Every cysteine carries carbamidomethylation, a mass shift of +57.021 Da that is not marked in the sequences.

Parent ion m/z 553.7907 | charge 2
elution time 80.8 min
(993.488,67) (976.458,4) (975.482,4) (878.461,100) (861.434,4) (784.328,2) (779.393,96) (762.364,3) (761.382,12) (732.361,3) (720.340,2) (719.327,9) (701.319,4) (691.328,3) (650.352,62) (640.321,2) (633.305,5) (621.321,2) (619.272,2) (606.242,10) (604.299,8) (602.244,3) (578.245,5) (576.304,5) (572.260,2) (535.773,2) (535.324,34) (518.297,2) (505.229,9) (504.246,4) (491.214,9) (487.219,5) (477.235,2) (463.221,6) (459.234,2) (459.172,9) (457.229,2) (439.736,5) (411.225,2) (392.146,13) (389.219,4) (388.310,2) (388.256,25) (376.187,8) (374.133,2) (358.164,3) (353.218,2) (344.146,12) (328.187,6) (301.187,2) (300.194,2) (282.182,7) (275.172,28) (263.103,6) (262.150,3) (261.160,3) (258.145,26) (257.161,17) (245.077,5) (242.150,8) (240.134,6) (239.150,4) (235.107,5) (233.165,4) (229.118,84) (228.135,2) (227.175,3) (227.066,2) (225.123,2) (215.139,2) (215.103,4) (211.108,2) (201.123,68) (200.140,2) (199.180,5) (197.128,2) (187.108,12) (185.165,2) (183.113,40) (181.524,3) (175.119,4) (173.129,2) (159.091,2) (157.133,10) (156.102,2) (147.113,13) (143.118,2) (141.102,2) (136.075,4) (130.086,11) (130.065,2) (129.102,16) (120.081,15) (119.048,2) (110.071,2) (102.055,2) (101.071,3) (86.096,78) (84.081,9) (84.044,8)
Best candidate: LDVEDFLQK
Posterior probability: 99%
Mods: none; Chemical formula: C50H79N11O17; Calculated monoisotopic mass: 1105.5655 Da; Share of listed intensity explained: 83%; Cleavages seen: 8 of 8; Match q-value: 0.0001; Protein's organism: Pisum sativum; Measured neutral mass: 1105.567 Da
Fragment annotation:
mz,ion
84.044,immonium E-H2O
84.081,immonium K-NH3
86.096,immonium L/I
101.071,immonium Q
102.055,immonium E
120.081,immonium F
129.102,y1-H2O
130.086,y1-NH3
147.113,y1
187.108,internal DV-CO
201.123,a2
211.108,b2-H2O
215.103,internal DV
227.066,internal ED-H2O
229.118,b2
233.165,internal FL-CO
235.107,internal DF-CO
242.150,internal LQ
245.077,internal ED
257.161,y2-H2O
258.145,y2-NH3
261.160,internal FL
263.103,internal DF
275.172,y2
300.194,a3
328.187,b3
344.146,internal DVE
374.133,internal EDF-H2O
376.187,internal DFL
388.256,y3
389.219,internal FLQ
392.146,internal EDF
439.736,y7++
457.229,b4
459.172,internal DVED
491.214,internal VEDF
504.246,internal DFLQ
505.229,internal EDFL
518.297,y4-NH3
535.324,y4
572.260,b5
650.352,y5
691.328,a6
701.319,b6-H2O
719.327,b6
761.382,y6-H2O
762.364,y6-NH3
779.393,y6
861.434,y7-NH3
878.461,y7
975.482,y8-H2O
976.458,y8-NH3
993.488,y8

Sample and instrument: The biological source of the sample is Lathyrus oleraceus. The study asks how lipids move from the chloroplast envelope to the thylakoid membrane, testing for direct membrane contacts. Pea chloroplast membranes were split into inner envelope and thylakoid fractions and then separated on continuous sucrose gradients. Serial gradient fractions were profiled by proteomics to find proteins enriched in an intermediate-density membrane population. Conditions of this sample: material: chloroplast membrane fraction; extract: sucrose gradient membrane fraction, in-gel tryptic digest. The protease here was trypsin. The instrument was Orbitrap Eclipse.